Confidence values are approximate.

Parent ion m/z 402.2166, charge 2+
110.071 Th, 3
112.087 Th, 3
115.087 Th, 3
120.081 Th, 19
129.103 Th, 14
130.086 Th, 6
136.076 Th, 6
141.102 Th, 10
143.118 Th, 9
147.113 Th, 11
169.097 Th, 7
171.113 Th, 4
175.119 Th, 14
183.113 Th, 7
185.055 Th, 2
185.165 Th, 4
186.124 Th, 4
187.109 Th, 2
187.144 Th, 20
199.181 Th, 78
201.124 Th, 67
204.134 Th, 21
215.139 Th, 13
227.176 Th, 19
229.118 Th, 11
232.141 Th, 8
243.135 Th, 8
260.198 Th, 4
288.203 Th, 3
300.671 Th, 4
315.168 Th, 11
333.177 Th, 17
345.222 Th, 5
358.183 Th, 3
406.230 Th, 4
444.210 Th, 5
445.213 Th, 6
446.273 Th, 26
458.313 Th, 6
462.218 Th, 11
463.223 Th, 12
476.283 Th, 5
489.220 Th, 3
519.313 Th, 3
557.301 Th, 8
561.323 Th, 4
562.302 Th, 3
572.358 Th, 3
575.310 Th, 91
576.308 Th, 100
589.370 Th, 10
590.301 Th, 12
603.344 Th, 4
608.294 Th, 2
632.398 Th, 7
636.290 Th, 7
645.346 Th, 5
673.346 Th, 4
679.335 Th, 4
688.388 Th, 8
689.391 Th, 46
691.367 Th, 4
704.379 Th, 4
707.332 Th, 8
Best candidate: DLEGTIR (probable, 95%)
Mods: none; Precursor mass error: +0.2 ppm; Share of listed intensity explained: 27%; Protein match: Protein Niban 1 (Niban1, Q3UW53); Location: 303-309; Measured neutral mass: 802.419 Da
Ions assigned:
mz,ion
112.087,imm(R-NH3)
175.119,y1
201.124,a2
229.118,b2
288.203,y2
446.273,y4
557.301,y5-H2O
575.310,y5

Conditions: This one is from Mus musculus. Digestion protease: trypsin. Data were collected with HCD fragmentation on Orbitrap Exploris 480.